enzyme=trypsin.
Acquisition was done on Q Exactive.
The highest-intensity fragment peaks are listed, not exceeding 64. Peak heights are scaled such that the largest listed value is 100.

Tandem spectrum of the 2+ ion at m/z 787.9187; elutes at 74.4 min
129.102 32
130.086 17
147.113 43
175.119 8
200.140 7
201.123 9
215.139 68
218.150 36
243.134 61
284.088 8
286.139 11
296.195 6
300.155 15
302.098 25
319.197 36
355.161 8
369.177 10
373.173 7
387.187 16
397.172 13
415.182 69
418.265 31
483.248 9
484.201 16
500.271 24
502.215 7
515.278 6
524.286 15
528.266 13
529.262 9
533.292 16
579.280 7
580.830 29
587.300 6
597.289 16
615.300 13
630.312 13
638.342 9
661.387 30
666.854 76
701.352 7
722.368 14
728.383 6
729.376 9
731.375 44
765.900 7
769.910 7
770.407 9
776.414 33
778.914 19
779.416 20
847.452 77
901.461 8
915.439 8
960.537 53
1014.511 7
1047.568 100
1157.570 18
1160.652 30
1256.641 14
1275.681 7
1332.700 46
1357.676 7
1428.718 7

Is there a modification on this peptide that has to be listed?
No.

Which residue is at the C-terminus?
Lysine, i.e. K.

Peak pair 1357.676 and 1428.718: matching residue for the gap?
The residue mass of alanine (A) is 71.037, which matches the gap of 71.042.

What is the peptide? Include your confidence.
LEGDLSLADKDVTAK
Confidence: confident, 99%

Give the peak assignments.
y1 +K	147.113
y2 +A	218.150
y3 +T	319.197
y4 +V	418.265
y5 +D	533.292
y6 +K	661.387
y7 +D	776.414
y8 +A	847.452
y9 +L	960.537
y10 +S	1047.568
y10 2+	524.286
y11 +L	1160.652
y11 2+	580.830
y12 +D	1275.681
y12 2+	638.342
y13 +G	1332.700
y13 2+	666.854
y14 2+ +E	731.375
b2 +LE	243.134
b3 +G	300.155
b4 +D	415.182
b5 +L	528.266
b6 +S	615.300
b7 +L	728.383
b11	1157.570
b12 +V	1256.641
b13 +T	1357.676
b14 +A	1428.718
y1-H2O	129.102
y1-NH3	130.086
y2-H2O	200.140
y2-NH3	201.123
y5-H2O	515.278
y14-H2O 2+	722.368
b4-H2O	397.172
b6-H2O	597.289
a2	215.139
a4	387.187
a5	500.271
a6	587.300
precursor-H2O 2+	778.914
internal EGD-H2O	284.088
internal GDL	286.139
internal EGD	302.098
internal GDLS	373.173
precursor-H2O 2+ M+1	779.416